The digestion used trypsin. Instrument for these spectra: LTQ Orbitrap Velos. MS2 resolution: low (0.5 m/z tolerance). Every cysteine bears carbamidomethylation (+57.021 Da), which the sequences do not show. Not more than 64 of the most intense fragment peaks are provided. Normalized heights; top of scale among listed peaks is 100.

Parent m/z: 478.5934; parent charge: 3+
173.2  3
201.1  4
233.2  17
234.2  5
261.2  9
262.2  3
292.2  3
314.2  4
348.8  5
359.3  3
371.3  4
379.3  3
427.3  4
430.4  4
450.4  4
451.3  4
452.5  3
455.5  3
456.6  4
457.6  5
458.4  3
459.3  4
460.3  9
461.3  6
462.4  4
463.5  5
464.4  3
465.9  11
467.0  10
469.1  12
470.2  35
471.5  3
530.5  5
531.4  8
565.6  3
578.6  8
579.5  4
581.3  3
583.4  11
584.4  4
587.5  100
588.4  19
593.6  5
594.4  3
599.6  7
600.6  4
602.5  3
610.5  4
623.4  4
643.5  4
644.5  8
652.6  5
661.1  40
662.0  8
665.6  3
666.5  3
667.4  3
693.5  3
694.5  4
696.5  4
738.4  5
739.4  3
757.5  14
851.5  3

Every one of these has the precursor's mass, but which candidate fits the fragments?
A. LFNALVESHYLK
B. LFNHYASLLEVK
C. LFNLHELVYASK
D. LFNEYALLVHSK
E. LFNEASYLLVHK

Select D (LFNEYALLVHSK). Totals of matched b and y ions: 5 for A, 7 for B, 8 for C, 17 for D and 8 for E.

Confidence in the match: secure, 99%
Fragment ions:
470.2	y4
583.4	y5
696.5	y6
465.9	y8++
587.5	y10++
661.1	y11++
261.2	b2
738.4	b6
851.5	b7
233.2	a2 or y6+++
584.4	y5 isotope